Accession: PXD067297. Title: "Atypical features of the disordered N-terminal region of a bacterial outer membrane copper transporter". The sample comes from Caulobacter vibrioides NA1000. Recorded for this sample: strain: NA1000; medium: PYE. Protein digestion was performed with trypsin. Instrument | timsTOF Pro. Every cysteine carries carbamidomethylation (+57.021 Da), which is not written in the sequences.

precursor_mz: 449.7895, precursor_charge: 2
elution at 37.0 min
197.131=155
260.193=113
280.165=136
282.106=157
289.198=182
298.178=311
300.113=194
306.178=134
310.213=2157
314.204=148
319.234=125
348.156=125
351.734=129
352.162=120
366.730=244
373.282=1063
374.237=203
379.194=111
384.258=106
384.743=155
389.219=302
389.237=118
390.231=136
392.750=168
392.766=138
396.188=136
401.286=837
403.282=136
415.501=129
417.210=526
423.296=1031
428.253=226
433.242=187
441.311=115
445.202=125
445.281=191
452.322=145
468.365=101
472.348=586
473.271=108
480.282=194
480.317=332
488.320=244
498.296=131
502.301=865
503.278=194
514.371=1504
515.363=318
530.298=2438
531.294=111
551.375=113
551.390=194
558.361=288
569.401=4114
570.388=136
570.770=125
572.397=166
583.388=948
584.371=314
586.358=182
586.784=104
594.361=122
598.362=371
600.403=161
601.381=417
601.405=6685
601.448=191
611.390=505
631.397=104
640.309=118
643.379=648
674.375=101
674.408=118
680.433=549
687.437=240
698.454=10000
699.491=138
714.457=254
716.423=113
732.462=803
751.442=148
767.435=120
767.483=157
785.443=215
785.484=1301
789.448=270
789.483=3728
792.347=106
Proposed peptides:
- LSPSLILR	almost certain
Molecular formula: C41H75N11O11; Theoretical neutral mass: 897.5648 Da; Intensity explained: 45%; Backbone bonds with an ion: 5 of 7; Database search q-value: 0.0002; From protein: DUF2336 domain-containing protein (CCNA_02408, A0A0H3CC06); Location: 255-262
Annotated peaks:
| m/z | ion |
|---|---|
| 280.165 | b(3)-H2O |
| 298.178 | b(3) |
| 314.204 | internal-SLI |
| 384.258 | y(3)-NH3 |
| 401.286 | y(3) |
| 480.282 | b(5)-H2O |
| 498.296 | b(5) |
| 514.371 | y(4) |
| 583.388 | y(5)-H2O |
| 584.371 | y(5)-NH3 |
| 601.405 | y(5) |
| 680.433 | y(6)-H2O |
| 698.454 | y(6) |
| 767.483 | y(7)-H2O |
| 785.484 | y(7) |